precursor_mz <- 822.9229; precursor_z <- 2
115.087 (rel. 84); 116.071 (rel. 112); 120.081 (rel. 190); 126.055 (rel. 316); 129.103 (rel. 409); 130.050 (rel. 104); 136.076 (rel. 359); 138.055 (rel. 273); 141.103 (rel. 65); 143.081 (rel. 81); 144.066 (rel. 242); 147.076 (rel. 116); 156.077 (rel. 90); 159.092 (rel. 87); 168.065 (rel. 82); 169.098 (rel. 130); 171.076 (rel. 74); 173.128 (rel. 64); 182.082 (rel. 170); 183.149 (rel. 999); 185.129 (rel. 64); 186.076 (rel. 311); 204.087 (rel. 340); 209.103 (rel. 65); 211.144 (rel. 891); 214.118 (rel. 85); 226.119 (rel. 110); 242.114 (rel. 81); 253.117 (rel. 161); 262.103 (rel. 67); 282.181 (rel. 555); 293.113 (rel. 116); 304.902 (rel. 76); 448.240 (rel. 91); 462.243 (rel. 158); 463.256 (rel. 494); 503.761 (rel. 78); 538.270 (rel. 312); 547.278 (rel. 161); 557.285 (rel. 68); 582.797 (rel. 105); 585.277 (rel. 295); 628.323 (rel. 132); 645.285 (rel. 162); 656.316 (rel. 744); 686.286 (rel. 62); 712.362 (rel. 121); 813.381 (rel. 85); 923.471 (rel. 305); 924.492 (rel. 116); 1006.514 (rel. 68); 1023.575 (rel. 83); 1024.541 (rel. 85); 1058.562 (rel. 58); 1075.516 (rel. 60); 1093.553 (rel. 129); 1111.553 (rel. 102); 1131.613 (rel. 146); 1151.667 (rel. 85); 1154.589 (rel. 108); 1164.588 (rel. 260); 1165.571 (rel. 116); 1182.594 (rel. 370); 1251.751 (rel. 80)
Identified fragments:
115.09,a2
136.08,Y immonium
143.08,b2
182.08,y1
214.12,b3
253.12,y2
282.18,internal API
462.24,b10(2+)
463.26,y4
503.76,b11-H2O(2+)
547.28,b12-H2O(2+)
557.29,a6
582.80,b13-H2O(2+)
585.28,b6
628.32,a7
656.32,b7
923.47,b10
1006.51,b11-H2O
1093.55,b12-H2O
1111.55,b12
1154.59,a13
1164.59,b13-H2O
1182.59,b13
What it could be: {"AAAAYHAPAVTSAPIAY": 0.99}
Modified residues: none; Chemical formula: C76H113N19O22; Precursor mass error: +0.3 ppm; Share of listed intensity explained: 42%; Source protein: Cuticle protein 16.5 (HERILL_LOCUS4026, A0A7R8UHP5); Position in protein: 101-117; Protein's organism: Hermetia illucens; Observed mass: 1643.831 Da; Residues the ladder does not order: A4-H6, P8-V10, T11-S12, P14-I15

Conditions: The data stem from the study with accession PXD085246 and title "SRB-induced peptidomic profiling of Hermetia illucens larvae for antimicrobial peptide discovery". The material is from Hermetia illucens. No digest: the peptides were measured without adding a protease. Spectra were recorded on Q Exactive HF-X using HCD fragmentation.